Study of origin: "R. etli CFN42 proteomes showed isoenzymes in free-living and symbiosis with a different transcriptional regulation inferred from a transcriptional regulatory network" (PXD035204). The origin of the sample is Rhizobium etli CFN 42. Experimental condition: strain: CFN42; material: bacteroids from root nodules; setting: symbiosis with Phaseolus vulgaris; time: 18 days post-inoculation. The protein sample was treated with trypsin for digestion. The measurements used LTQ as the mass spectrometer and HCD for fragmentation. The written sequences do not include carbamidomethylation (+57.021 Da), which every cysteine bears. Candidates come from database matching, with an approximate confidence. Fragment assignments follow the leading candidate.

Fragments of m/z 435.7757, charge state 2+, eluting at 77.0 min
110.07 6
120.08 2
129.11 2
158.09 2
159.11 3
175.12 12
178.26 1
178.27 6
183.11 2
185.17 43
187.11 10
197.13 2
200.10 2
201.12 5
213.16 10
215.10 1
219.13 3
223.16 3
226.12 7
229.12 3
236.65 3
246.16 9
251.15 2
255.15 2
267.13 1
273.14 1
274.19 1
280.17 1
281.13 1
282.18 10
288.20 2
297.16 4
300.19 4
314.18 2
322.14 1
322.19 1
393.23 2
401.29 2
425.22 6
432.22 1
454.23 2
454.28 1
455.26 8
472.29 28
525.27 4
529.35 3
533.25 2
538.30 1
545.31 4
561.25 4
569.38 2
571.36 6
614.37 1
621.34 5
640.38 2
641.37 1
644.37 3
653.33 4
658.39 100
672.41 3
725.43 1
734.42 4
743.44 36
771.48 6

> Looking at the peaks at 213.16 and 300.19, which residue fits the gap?
Subtraction gives 87.03, which matches the residue mass of serine (S) (87.03).

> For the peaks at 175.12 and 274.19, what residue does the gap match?
The gap equals 99.07 and corresponds to valine (V), which has a residue mass of 99.07.

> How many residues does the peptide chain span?
8 amino acid residues.

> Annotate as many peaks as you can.
y1 175.12
y2 274.19
y4 472.29
y4^2 236.65
y5 571.36
y6 658.39
y7 771.48
b2 213.16
b3 300.19
y1-NH3 158.09
y4-H2O 454.28
y4-NH3 455.26
y6-H2O 640.38
y6-NH3 641.37
b3-H2O 282.18
a2 185.17
int SV-CO 159.11
int IS-H2O 183.11
int SV 187.11
int VP 197.13
int IS 201.12

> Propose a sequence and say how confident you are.
VISVPTVR (prob. 0.99)